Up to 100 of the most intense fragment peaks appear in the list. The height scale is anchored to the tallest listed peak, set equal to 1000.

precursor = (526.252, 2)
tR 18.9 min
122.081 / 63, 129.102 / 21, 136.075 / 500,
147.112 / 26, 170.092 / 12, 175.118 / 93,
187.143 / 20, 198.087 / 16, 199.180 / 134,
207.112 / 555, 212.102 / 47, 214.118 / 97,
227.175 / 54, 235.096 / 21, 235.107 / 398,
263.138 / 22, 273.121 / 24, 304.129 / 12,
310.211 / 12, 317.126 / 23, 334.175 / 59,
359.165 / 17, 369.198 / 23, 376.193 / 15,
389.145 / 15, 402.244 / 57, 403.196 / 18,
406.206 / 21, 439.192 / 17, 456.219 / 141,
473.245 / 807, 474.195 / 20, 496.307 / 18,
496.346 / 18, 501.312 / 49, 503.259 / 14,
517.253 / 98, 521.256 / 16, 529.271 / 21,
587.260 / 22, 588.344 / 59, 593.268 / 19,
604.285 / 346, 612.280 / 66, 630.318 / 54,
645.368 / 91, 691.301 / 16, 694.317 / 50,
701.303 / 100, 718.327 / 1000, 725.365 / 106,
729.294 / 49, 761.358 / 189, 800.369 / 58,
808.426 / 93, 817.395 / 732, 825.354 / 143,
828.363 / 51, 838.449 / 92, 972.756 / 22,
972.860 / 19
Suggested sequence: AYVNMPNSR, 99%
Modifications: none | Explained intensity: 72% | Cleavages seen: 6 of 8 | Observed mass: 1050.489 Da | Stretches of unproven order: A1-Y2, N7-S8
Fragment matches: y1 at 175.118, y3 at 376.193, y4 at 473.245, y5 at 604.285, y6 at 718.327, y7 at 817.395, b2 at 235.107, b3 at 334.175, y3-NH3 at 359.165, y4-NH3 at 456.219, y5-NH3 at 587.260, y6-NH3 at 701.303, y7-NH3 at 800.369, a2 at 207.112, internal PN at 212.102, internal VN at 214.118, internal YV at 263.138, Y immonium at 136.075

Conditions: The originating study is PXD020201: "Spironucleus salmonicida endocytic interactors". Organism of origin: Spironucleus salmonicida. Sample conditions: extract: native anti-HA co-immunoprecipitation eluate. Protease: trypsin. Mass spectrometer used: Orbitrap Fusion Lumos.